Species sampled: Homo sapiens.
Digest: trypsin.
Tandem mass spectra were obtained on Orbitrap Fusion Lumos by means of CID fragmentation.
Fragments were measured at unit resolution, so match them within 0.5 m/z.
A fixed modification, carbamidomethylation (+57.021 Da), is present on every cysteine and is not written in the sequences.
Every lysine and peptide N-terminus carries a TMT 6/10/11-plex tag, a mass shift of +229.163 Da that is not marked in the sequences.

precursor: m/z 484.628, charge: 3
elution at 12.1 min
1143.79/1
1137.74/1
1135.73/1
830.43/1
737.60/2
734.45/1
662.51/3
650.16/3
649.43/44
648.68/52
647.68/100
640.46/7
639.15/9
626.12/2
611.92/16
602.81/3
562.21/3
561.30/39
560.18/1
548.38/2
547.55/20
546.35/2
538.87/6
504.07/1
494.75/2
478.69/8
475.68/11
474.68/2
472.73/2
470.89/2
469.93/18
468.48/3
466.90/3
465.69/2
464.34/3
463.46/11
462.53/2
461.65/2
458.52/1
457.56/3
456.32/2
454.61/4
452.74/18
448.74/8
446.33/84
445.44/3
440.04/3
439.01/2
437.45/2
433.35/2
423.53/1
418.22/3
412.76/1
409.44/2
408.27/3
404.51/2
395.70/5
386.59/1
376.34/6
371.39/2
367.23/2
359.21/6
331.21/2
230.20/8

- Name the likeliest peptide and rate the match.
  ESDTGKK, probability 0.99

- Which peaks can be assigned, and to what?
  331.21 a1, 359.21 b1, 376.34 y1, 418.22 a2, 437.45 y4-H2O++, 446.33 b2 or y4++, 478.69 precursor-H2O+++, 547.55 y6++, 561.30 b3, 562.21 b3 isotope, 662.51 b4

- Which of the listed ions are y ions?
  y1 and y6.

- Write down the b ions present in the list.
  b1, b3 and b4.

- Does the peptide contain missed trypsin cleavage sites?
  1 left uncut: after K6.

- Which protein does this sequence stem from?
  SWI/SNF complex subunit SMARCC1 (SMARCC1, Q92922), residues 849 to 855.